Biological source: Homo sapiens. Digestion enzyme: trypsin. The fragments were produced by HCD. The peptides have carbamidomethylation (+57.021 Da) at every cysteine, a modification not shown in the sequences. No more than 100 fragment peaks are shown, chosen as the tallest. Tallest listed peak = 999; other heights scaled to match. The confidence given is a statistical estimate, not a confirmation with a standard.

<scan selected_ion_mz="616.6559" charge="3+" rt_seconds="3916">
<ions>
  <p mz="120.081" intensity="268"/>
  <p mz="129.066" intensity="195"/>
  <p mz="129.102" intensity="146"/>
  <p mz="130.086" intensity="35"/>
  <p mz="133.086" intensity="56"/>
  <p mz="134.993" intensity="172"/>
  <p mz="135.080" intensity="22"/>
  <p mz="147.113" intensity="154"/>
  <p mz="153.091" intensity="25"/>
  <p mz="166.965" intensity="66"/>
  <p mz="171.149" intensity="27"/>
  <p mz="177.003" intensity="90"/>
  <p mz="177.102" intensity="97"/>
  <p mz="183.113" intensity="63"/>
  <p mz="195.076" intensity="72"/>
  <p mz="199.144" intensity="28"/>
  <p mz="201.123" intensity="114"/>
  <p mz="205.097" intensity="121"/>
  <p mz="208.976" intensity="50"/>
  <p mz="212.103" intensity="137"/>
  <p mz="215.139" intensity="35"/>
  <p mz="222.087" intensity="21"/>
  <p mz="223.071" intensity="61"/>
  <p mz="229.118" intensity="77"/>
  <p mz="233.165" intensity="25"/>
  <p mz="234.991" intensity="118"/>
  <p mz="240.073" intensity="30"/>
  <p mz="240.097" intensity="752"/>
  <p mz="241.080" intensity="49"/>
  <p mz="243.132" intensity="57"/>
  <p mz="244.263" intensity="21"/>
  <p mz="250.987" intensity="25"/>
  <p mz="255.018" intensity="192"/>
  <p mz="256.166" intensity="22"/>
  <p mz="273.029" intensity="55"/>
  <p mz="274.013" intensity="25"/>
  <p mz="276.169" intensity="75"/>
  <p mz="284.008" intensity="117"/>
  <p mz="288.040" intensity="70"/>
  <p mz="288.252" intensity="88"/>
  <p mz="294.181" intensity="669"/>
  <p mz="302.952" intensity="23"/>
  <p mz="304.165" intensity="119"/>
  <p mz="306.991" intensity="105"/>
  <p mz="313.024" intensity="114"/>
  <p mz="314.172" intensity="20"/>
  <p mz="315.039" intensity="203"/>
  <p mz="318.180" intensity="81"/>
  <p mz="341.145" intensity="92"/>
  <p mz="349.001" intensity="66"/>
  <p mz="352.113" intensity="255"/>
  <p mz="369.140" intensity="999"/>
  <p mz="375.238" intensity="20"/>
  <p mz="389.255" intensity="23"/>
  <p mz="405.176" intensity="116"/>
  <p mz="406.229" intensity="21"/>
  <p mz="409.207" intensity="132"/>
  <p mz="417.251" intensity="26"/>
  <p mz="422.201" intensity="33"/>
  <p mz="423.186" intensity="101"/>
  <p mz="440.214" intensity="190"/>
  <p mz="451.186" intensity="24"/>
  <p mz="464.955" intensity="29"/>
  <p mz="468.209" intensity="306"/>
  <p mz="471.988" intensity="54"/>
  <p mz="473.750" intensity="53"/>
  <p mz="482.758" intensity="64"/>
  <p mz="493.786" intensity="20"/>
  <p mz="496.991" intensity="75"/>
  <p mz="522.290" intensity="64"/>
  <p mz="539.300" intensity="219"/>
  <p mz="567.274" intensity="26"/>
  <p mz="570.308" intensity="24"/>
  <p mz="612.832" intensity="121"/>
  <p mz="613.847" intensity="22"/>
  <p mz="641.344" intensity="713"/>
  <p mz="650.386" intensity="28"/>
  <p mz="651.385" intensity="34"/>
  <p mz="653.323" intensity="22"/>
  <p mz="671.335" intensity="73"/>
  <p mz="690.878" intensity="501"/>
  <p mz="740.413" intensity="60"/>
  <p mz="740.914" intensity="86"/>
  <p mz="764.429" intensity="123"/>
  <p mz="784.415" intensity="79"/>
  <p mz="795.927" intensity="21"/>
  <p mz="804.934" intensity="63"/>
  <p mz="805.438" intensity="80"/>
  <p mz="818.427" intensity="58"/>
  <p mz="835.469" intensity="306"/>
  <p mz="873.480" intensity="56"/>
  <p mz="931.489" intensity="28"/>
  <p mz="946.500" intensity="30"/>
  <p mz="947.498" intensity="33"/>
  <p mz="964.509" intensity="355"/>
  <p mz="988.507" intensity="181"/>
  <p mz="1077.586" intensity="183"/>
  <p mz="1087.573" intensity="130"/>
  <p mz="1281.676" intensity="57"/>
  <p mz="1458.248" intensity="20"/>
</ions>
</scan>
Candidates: {"(-17.03)-QQEVVGFLEANKIDFK": 0.99}
Modified residues: cyclisation to pyroglutamate on the N-terminus; Formula: C85H130N20O26; Precursor error: -0.3 ppm; Cleavages seen: 14 of 15; Source protein: SH3 domain-binding glutamic acid-rich protein (SH3BGR, P55822); Organism: Homo sapiens; Precursor neutral mass: 1846.946 Da; Order not fixed by the main ion series: Q1-Q2
Peak labels:
y(1): 147.11
y(2): 294.18
y(3): 409.21
y(4): 522.29
y(5): 650.39
y(6): 764.43
y(7): 835.47
y(8): 964.51
y(8) 2+: 482.76
y(9): 1077.59
y(9) 2+: 539.30
y(10) 2+: 612.83
y(11): 1281.68
y(11) 2+: 641.34
y(12) 2+: 690.88
y(13) 2+: 740.41
y(14) 2+: 804.93
b(2): 240.10
b(3): 369.14
b(4): 468.21
b(5): 567.27
y(1)-H2O: 129.10
y(1)-NH3: 130.09
y(2)-H2O: 276.17
y(8)-H2O: 946.50
y(8)-H2O 2+: 473.75
y(14)-H2O 2+: 795.93
b(2)-H2O: 222.09
b(2)-NH3: 223.07
b(3)-NH3: 352.11
b(4)-NH3: 451.19
a(2): 212.10
a(3): 341.15
a(4): 440.21
internal VV-CO: 171.15
internal GF-CO: 177.10
internal VV: 199.14
internal EV-CO: 201.12
internal GF: 205.10
internal LE-CO: 215.14
internal EV: 229.12
internal LE: 243.13
internal VVG: 256.17
internal VGF: 304.17
internal LEA: 314.17
internal GFL: 318.18
internal VGFL: 417.25
immonium F: 120.08
y(13) 2+ iso1: 740.91
y(14) 2+ iso1: 805.44
y(8)-H2O iso1: 947.50